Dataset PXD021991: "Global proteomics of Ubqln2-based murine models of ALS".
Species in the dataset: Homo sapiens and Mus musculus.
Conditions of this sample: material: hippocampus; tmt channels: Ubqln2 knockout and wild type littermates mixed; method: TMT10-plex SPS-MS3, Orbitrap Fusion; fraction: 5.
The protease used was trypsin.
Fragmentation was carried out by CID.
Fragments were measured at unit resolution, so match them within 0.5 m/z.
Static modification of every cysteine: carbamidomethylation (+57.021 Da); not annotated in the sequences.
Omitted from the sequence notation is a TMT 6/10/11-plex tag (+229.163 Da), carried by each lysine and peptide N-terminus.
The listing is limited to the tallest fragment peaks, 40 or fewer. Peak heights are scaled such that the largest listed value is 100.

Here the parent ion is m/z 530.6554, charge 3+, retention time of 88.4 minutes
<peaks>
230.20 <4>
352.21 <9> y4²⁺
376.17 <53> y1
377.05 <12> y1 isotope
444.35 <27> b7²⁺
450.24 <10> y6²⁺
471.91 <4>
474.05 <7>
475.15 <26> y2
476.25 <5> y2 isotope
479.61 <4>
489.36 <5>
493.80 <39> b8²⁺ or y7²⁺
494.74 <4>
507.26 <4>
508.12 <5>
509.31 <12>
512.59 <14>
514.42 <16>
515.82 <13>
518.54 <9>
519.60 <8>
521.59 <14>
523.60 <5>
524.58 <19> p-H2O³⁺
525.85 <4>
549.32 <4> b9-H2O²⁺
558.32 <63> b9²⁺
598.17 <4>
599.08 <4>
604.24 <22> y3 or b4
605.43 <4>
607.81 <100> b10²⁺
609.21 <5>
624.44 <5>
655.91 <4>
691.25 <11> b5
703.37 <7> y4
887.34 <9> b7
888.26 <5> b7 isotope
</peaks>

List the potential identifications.
1. STSVSPVVEVK: very high, 99%

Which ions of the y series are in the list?
y1, y2, y4 and y6.

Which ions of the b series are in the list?
b5, b7, b9 and b10.